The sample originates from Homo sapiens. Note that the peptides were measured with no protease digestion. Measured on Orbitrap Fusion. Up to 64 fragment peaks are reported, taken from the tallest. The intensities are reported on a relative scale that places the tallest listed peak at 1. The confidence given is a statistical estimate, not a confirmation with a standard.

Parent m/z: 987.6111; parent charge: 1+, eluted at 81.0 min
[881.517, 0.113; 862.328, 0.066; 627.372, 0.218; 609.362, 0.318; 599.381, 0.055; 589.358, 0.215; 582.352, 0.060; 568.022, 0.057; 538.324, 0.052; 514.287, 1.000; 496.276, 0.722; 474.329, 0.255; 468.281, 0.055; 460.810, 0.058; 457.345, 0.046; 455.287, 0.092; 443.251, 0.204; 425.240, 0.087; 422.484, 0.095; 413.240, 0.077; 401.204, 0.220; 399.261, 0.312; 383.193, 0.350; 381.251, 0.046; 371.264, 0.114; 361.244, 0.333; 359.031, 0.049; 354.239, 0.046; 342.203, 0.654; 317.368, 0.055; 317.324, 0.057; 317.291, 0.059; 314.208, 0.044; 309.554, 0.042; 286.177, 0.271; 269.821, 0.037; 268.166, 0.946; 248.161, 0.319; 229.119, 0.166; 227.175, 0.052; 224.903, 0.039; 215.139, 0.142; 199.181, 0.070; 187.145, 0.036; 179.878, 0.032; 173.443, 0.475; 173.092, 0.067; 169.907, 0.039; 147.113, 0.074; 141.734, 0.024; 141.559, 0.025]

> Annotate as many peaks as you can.
147.113 is y(1) +K | 248.161 is y(2) +T | 361.244 is y(3) +L | 474.329 is y(4) +I | 589.358 is y(5) +D | 173.092 is b(2) +AT | 286.177 is b(3) +I | 399.261 is b(4) +I | 514.287 is b(5) +D | 627.372 is b(6) +I | 381.251 is b(4)-H2O | 496.276 is b(5)-H2O | 609.362 is b(6)-H2O | 371.264 is a(4) | 187.145 is int(TI-CO) | 199.181 is int(II-CO) | 215.139 is int(TI) | 227.175 is int(II) | 229.119 is int(ID) | 342.203 is int(IID) | 443.251 is int(TIID) | 455.287 is int(IIDI)

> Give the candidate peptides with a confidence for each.
  ATIIDILTK (99%)

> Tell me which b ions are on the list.
b2, b3, b4, b5 and b6.

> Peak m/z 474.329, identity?
m/z 474.329 corresponds to y(4), i.e. the last 4 residues (ILTK), charge 1+.